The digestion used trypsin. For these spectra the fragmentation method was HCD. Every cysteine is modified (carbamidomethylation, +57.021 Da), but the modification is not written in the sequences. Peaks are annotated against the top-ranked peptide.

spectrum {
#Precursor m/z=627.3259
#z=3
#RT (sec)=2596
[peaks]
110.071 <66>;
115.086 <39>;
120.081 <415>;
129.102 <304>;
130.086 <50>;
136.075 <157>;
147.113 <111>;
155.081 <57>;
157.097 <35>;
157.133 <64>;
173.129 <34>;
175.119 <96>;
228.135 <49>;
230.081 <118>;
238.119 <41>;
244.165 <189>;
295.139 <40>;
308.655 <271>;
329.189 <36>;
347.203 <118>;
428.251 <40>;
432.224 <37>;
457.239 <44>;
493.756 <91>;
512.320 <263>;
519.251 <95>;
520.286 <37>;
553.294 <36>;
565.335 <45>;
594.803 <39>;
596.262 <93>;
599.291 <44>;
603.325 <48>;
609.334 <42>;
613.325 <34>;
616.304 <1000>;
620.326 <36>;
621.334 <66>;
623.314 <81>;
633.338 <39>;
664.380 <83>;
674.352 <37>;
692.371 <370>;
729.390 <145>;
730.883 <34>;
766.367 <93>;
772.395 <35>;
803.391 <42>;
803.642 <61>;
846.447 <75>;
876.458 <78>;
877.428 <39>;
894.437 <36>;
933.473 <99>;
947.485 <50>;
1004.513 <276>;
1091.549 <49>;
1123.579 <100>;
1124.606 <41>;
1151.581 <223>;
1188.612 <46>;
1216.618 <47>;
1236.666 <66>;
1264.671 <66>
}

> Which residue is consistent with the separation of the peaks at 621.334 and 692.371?
Spacing 71.037 -> alanine (A), residue mass 71.037.

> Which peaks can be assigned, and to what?
y1 +R 175.119
y3 +TA 347.203
y5 +GD 519.251
y6 +P 616.304
y6 2+ 308.655
y7 +L 729.390
y8 +F 876.458
y9 +G 933.473
y11 +GT 1091.549
y12 2+ +P 594.803
b4 520.286
b5 +T 621.334
b6 +A 692.371
b8 +PG 846.447
b9 +T 947.485
b10 +G 1004.513
b11 +F 1151.581
b12 +L 1264.671
y3-H2O 329.189
y16-NH3 2+ 803.391
b5-H2O 603.325
b7-NH3 772.395
b10-H2O 2+ 493.756
a6 664.380
a12 1236.666
internal PG 155.081
immonium F 120.081
immonium Y 136.075

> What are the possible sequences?
RTYVTAPGTGFLPGDTAR
P(correct): 99%